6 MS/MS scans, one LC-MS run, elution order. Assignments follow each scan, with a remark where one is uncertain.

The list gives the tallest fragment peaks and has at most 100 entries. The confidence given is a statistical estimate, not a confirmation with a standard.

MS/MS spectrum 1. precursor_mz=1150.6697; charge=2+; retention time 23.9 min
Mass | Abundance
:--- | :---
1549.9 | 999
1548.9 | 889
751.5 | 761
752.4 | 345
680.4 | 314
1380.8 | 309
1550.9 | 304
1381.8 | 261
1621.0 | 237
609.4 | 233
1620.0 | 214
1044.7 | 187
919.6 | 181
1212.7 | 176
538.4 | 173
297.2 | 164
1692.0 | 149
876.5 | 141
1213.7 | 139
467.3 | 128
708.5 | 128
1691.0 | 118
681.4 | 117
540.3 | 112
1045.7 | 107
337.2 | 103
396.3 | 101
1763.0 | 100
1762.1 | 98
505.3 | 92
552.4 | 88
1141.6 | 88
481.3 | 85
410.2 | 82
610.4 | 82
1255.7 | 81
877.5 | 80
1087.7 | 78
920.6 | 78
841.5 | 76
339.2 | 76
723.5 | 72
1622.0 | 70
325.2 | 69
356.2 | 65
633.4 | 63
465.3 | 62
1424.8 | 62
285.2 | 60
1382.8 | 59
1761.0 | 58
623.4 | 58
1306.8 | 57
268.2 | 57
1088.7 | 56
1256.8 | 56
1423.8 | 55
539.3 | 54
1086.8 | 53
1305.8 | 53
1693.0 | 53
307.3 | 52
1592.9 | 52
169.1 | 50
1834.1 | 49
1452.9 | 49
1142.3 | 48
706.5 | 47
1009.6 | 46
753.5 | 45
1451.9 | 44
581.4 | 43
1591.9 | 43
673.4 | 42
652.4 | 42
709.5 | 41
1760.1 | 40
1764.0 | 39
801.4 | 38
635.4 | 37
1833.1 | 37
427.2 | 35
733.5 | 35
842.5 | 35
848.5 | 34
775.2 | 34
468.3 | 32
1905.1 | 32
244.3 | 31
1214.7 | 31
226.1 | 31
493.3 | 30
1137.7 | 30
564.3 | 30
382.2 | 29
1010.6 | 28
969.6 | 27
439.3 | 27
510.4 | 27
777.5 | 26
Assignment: KPVAAAAAAPAPAPAPAPAPAPAKPK as its M+1 isotope
Probability correct: 0.98
Peak labels: 244.3 [y2], 540.3 [y5], 708.5 [y7], 876.5 [y9], 1044.7 [y11], 1212.7 [y13], 1380.8 [y15], 1451.9 [y16], 1548.9 [y17], 1620.0 [y18], 1691.0 [y19], 1762.1 [y20], 1833.1 [y21], 325.2 [b3], 396.3 [b4], 467.3 [b5], 538.4 [b6], 609.4 [b7], 680.4 [b8], 751.5 [b9], 848.5 [b10], 919.6 [b11], 1087.7 [b13], 1255.7 [b15], 1423.8 [b17], 1591.9 [b19], 1760.1 [b21], 307.3 [b3-H2O], 733.5 [b9-H2O], 297.2 [a3], 439.3 [a5], 510.4 [a6], 581.4 [a7], 652.4 [a8], 723.5 [a9], 468.3 [b5 M+1], 539.3 [b6 M+1], 610.4 [b7 M+1], 681.4 [b8 M+1], 709.5 [y7 M+1], 752.4 [b9 M+1], 877.5 [y9 M+1], 920.6 [b11 M+1], 1045.7 [y11 M+1], 1088.7 [b13 M+1], 1213.7 [y13 M+1], 1256.8 [b15 M+1], 1381.8 [y15 M+1], 1452.9 [y16 M+1], 1549.9 [y17 M+1], 1592.9 [b19 M+1], 1621.0 [y18 M+1], 1692.0 [y19 M+1], 1763.0 [y20 M+1], 1834.1 [y21 M+1]

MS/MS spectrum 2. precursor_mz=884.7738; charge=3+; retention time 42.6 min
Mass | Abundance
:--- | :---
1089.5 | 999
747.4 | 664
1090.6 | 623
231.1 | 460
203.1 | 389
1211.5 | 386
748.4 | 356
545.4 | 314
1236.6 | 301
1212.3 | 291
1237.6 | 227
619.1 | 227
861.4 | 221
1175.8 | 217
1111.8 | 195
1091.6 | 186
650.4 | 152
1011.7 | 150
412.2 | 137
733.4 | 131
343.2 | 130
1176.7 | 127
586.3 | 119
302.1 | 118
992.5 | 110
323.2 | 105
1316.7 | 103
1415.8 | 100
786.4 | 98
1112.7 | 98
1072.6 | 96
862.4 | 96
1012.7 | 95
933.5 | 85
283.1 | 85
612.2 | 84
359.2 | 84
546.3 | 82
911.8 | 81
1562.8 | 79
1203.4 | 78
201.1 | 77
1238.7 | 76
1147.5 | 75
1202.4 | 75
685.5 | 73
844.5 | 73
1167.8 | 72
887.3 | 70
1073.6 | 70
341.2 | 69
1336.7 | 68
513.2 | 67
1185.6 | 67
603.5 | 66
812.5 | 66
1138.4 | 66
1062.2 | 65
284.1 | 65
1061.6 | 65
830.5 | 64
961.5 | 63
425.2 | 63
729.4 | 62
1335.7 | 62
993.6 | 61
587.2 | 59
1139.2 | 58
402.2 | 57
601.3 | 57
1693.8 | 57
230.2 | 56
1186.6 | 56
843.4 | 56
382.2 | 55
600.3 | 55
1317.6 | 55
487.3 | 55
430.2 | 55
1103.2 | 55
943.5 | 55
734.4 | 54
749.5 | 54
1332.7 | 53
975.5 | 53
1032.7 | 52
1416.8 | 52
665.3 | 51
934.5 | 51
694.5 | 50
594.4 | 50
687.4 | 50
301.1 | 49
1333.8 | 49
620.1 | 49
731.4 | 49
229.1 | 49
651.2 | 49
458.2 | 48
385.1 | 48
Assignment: TEAGATVTVKDDQVFPMNPPKYDK as its M+1 isotope
Probability correct: 0.85
Peak labels: 425.2 [y3], 650.4 [y5], 747.4 [y6], 861.4 [y7], 992.5 [y8], 1089.5 [y9], 545.4 [y9^2], 1236.6 [y10], 619.1 [y10^2], 1335.7 [y11], 1693.8 [y14], 911.8 [y15^2], 1011.7 [y17^2], 1111.8 [y19^2], 1175.8 [y21^2], 1211.5 [y22^2], 231.1 [b2], 302.1 [b3], 359.2 [b4], 430.2 [b5], 731.4 [b8], 1316.7 [b13], 1415.8 [b14], 1562.8 [b15], 729.4 [y6-H2O], 843.4 [y7-H2O], 844.5 [y7-NH3], 975.5 [y8-NH3], 1072.6 [y9-NH3], 341.2 [b4-H2O], 412.2 [b5-H2O], 513.2 [b6-H2O], 612.2 [b7-H2O], 812.5 [b9-H2O], 203.1 [a2], 402.2 [a5], 651.2 [y5 M+1], 748.4 [y6 M+1], 862.4 [y7 M+1], 993.6 [y8 M+1], 1090.6 [y9 M+1], 1237.6 [y10 M+1], 1416.8 [b14 M+1]

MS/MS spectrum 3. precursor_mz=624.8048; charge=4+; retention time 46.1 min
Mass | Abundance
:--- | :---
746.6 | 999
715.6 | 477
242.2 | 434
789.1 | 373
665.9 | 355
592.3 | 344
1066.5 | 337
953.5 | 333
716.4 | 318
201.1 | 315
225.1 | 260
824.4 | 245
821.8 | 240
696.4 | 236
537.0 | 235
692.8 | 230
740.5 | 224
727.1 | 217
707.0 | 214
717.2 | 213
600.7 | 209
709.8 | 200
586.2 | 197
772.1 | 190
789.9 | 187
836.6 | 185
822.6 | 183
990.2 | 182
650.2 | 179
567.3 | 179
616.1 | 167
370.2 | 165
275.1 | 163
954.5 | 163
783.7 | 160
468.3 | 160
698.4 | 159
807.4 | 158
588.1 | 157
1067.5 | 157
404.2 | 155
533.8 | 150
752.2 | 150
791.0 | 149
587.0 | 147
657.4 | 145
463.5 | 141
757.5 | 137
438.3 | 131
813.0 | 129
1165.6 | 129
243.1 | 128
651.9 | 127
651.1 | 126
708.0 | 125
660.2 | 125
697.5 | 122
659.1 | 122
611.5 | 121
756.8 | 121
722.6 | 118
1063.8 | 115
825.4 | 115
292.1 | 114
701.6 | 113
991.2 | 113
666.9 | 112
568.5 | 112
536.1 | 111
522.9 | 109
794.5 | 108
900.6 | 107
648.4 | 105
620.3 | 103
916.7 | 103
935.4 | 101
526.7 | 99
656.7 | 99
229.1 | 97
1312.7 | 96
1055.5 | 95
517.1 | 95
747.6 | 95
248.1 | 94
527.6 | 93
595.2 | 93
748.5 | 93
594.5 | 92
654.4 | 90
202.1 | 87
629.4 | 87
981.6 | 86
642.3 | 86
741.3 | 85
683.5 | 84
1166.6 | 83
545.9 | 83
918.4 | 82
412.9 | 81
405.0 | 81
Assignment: LQQFFNHHMFVLEQEEYKK as its M+1 isotope
Probability correct: 0.50
Could also be: LQQFFN[Deamidated]HHMFVLEQEEYKK - 0.25; LQQFFNHHMFVLEQ[Deamidated]EEYKK - 0.05
Peak labels (first sequence): 438.3 [y3], 567.3 [y4], 696.4 [y5], 824.4 [y6], 953.5 [y7], 1066.5 [y8], 1165.6 [y9], 1312.7 [y10], 722.6 [y11^2], 916.7 [y14^2], 990.2 [y15^2], 1063.8 [y16^2], 242.2 [b2], 370.2 [b3], 592.3 [b9^2], 665.9 [b10^2], 715.6 [b11^2], 772.1 [b12^2], 836.6 [b13^2], 900.6 [b14^2], 807.4 [y6-NH3], 935.4 [y7-H2O], 225.1 [b2-NH3], 697.5 [y5 M+1], 825.4 [y6 M+1], 954.5 [y7 M+1], 1067.5 [y8 M+1], 1166.6 [y9 M+1]

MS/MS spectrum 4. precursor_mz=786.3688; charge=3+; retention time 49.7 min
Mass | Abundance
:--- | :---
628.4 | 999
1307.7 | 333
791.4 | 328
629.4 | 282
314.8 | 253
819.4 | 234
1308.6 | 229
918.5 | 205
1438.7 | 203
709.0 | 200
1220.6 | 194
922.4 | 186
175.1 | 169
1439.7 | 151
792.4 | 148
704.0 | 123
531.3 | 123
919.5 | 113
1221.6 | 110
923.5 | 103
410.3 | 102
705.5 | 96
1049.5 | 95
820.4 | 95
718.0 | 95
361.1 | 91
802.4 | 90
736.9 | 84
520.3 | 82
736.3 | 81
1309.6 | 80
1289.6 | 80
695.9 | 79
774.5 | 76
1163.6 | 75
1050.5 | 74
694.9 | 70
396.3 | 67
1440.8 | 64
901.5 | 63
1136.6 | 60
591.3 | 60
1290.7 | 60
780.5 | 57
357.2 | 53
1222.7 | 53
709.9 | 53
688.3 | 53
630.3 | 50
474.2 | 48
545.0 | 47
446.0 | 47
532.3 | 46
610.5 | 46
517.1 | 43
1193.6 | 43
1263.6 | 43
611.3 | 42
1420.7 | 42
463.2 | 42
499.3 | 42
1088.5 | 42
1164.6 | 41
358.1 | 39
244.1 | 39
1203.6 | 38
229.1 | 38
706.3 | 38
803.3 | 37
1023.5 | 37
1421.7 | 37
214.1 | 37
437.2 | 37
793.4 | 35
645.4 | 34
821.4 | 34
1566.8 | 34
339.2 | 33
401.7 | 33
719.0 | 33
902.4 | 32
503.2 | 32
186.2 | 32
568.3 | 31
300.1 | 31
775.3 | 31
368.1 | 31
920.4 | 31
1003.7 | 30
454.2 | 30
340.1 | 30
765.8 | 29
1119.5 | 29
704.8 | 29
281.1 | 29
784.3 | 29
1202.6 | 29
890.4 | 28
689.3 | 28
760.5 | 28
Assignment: unassigned

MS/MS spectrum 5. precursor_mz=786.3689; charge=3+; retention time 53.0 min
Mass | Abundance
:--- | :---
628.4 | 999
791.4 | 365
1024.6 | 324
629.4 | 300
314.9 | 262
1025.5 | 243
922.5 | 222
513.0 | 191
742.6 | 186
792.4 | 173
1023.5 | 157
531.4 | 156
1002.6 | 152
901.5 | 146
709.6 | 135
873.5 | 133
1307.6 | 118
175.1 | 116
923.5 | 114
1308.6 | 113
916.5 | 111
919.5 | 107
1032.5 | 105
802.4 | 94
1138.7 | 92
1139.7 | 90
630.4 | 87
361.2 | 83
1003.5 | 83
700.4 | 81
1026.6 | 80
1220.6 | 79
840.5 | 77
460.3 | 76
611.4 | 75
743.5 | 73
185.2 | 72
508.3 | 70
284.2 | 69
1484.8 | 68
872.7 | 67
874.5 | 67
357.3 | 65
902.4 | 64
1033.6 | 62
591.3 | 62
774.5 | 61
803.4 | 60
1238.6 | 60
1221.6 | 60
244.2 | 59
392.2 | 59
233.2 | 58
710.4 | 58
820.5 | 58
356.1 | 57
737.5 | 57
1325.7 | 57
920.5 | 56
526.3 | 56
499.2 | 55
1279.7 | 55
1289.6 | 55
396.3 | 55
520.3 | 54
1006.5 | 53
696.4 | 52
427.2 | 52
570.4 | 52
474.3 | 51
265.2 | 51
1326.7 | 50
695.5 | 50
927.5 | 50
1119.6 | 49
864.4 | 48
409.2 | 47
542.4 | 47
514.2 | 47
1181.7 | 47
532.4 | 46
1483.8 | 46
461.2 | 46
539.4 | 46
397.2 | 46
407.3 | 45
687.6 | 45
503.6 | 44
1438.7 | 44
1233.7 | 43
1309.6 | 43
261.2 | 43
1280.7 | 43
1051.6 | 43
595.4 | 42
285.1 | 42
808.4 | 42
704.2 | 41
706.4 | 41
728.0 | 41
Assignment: KDLYANN[Ammonia-loss]VMSGGTTMYPGIADR
Probability correct: 0.40
Could also be: KDLYAN[Ammonia-loss]NVMSGGTTMYPGIADR - 0.35
The site of the modification is ambiguous.
Peak labels (first sequence): 175.1 [y1], 361.2 [y3], 474.3 [y4], 531.4 [y5], 628.4 [y6], 314.9 [y6^2], 791.4 [y7], 922.5 [y8], 1023.5 [y9], 1181.7 [y11], 1238.6 [y12], 1325.7 [y13], 919.5 [y18^2], 244.2 [b2], 357.3 [b3], 520.3 [b4], 802.4 [b7], 901.5 [b8], 1032.5 [b9], 1119.6 [b10], 1233.7 [b12], 1006.5 [y9-NH3], 1220.6 [y12-H2O], 1307.6 [y13-H2O], 1438.7 [y14-H2O], 709.6 [b14-H2O^2], 873.5 [a8], 532.4 [y5 M+1], 629.4 [y6 M+1], 792.4 [y7 M+1], 803.4 [b7 M+1], 902.4 [b8 M+1], 923.5 [y8 M+1], 1033.6 [b9 M+1], 1308.6 [y13-H2O M+1], 1326.7 [y13 M+1]

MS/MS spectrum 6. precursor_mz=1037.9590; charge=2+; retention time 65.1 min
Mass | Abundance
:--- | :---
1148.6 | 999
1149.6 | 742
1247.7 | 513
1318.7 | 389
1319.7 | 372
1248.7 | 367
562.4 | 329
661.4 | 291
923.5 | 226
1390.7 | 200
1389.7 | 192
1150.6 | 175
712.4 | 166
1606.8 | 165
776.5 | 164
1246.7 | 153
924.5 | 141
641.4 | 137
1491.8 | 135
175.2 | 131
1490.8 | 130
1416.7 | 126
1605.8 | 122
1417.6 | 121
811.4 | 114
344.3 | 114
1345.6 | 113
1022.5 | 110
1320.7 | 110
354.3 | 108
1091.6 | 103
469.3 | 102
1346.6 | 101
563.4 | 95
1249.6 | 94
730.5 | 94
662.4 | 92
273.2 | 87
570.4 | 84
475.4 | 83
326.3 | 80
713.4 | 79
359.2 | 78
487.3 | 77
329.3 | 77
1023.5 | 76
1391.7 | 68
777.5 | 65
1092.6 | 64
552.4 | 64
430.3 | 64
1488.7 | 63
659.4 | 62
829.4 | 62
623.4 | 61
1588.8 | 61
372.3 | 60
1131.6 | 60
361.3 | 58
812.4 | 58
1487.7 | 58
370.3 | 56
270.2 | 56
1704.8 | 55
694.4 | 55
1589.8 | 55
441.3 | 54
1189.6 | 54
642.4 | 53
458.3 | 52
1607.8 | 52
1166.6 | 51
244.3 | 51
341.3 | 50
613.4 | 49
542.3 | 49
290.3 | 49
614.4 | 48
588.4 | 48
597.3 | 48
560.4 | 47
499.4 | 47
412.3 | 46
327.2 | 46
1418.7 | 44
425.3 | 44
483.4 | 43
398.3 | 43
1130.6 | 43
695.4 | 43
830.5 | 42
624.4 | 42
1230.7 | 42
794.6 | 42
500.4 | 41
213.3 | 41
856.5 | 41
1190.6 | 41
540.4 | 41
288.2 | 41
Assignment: GTGGVDTAAVGS[Phospho]VFDVSNADR
Probability correct: 0.98
Peak labels: 175.2 [y1], 290.3 [y2], 361.3 [y3], 475.4 [y4], 562.4 [y5], 661.4 [y6], 776.5 [y7], 923.5 [y8], 1022.5 [y9], 1189.6 [y10], 1246.7 [y11], 1345.6 [y12], 1416.7 [y13], 1487.7 [y14], 1588.8 [y15], 273.2 [b4], 372.3 [b5], 487.3 [b6], 588.4 [b7], 659.4 [b8], 730.5 [b9], 829.4 [b10], 458.3 [y4-NH3], 1091.6 [y10-H3PO4], 1148.6 [y11-H3PO4], 1247.7 [y12-H3PO4], 1318.7 [y13-H3PO4], 1389.7 [y14-H3PO4], 1490.8 [y15-H3PO4], 1605.8 [y16-H3PO4], 1704.8 [y17-H3PO4], 354.3 [b5-H2O], 469.3 [b6-H2O], 570.4 [b7-H2O], 641.4 [b8-H2O], 712.4 [b9-H2O], 811.4 [b10-H2O], 344.3 [a5], 560.4 [a7], 563.4 [y5 M+1], 662.4 [y6 M+1], 777.5 [y7 M+1], 812.4 [b10-H2O M+1], 830.5 [b10 M+1], 924.5 [y8 M+1], 1023.5 [y9 M+1], 1092.6 [y10-H3PO4 M+1], 1149.6 [y11-H3PO4 M+1], 1190.6 [y10 M+1], 1248.7 [y12-H3PO4 M+1], 1319.7 [y13-H3PO4 M+1], 1346.6 [y12 M+1], 1390.7 [y14-H3PO4 M+1], 1417.6 [y13 M+1], 1488.7 [y14 M+1], 1491.8 [y15-H3PO4 M+1], 1589.8 [y15 M+1]

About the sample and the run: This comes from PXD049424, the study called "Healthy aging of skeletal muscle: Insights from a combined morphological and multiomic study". The sample was obtained from Homo sapiens. Sample details: material: skeletal muscle biopsy; clinical group: healthy (no neuromuscular disorder); extract: whole tissue protein lysate, tryptic digest. The digesting enzyme was trypsin. Acquisition: HCD on Orbitrap Fusion Lumos. Low-resolution MS/MS; allow 0.5 m/z on fragment masses.